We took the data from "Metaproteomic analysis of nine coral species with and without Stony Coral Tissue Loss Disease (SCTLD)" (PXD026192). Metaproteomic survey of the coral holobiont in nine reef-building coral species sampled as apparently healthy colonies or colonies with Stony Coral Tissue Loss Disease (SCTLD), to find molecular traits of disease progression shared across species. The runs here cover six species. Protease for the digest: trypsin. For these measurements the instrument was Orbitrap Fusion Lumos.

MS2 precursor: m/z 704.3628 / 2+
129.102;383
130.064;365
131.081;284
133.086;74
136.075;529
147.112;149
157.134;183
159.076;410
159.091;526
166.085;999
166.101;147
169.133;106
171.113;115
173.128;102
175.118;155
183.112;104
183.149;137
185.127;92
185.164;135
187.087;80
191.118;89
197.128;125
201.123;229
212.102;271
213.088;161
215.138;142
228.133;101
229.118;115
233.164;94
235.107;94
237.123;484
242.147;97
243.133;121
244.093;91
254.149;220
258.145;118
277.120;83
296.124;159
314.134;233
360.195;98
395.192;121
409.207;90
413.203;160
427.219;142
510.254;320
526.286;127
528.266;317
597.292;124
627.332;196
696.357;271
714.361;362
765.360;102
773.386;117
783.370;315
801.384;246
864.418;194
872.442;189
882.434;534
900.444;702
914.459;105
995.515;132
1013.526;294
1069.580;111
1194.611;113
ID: VPDTITTWVASAF
Estimated confidence: 0.99
Modified residues: none
Formula: C66H98N14O20
Share of listed intensity explained: 37%
Backbone bonds with an ion: 8 of 12
Observed mass: 1406.711 Da
Fragment matches: 159.091 [immonium W], 166.085 [y1], 169.133 [a2], 197.128 [b2], 237.123 [y2], 258.145 [VAS internal], 296.124 [PDT-H2O internal], 314.134 [PDT internal], 395.192 [y4], 413.203 [b4], 427.219 [PDTI internal], 526.286 [b5], 528.266 [PDTIT internal], 627.332 [b6], 864.418 [y8-H2O], 882.434 [y8], 914.459 [b8], 995.515 [y9], 1013.526 [b9]